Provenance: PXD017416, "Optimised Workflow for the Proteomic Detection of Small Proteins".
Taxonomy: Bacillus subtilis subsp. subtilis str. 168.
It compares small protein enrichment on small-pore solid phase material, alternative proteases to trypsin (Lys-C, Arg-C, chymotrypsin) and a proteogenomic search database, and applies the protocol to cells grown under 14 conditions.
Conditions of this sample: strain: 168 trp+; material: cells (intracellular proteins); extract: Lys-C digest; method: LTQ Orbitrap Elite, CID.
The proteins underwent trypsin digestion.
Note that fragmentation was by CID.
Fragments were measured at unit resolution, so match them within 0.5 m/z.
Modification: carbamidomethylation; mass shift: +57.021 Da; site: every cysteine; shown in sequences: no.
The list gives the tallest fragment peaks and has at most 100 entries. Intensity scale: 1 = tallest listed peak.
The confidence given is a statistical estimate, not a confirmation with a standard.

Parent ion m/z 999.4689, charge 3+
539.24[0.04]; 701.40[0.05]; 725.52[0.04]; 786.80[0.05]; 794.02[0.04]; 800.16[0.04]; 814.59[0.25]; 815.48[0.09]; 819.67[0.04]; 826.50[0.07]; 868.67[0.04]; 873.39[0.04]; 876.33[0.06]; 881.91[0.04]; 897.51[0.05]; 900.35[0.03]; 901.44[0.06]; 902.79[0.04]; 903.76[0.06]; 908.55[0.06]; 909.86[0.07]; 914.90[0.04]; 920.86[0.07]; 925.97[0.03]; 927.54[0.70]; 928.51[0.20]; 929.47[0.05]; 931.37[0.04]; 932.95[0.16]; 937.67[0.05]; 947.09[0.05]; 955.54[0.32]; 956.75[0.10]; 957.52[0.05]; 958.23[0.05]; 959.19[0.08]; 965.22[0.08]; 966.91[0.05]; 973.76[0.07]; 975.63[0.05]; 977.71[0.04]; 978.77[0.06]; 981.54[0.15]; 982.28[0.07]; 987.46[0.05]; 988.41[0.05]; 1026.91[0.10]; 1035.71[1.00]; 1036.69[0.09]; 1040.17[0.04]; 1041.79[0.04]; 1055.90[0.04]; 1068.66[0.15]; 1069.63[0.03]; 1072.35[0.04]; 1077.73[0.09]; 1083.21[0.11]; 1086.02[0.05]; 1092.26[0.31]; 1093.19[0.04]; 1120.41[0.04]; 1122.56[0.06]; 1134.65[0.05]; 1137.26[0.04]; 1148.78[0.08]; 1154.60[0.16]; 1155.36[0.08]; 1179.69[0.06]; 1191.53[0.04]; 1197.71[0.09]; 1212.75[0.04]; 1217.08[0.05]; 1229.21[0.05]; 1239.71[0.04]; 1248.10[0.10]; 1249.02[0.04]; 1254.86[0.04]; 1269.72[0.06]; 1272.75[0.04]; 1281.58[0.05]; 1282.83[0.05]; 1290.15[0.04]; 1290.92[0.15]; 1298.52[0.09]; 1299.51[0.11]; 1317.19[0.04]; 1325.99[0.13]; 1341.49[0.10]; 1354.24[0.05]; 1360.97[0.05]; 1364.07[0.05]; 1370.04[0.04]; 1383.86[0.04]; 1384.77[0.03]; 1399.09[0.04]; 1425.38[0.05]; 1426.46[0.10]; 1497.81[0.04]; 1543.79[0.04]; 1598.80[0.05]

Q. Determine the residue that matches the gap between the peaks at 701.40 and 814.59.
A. They sit 113.19 apart, and that matches leucine or isoleucine (L/I) (residue mass 113.08).

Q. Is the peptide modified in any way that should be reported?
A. No, none.

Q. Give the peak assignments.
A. [(701.40, "b6"), (725.52, "y6"), (814.59, "b7"), (815.48, "b7 13C"), (826.50, "y7"), (927.54, "b8"), (928.51, "b8 13C"), (955.54, "y8"), (965.22, "b17²⁺"), (1035.71, "y18²⁺"), (1068.66, "y9"), (1069.63, "y9 13C"), (1083.21, "y19-H2O²⁺"), (1092.26, "y19²⁺"), (1148.78, "y20²⁺"), (1179.69, "y10-H2O"), (1197.71, "y10"), (1290.15, "b22²⁺"), (1325.99, "b23²⁺"), (1497.81, "y13"), (1598.80, "y14")]

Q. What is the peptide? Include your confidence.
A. DRNDSIILPCDVTNDAEIETCFASIK (confidence 99%)

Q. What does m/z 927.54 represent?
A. The peak at m/z 927.54 is assigned to b8, which represents the first 8 residues (DRNDSIIL), charge 1+.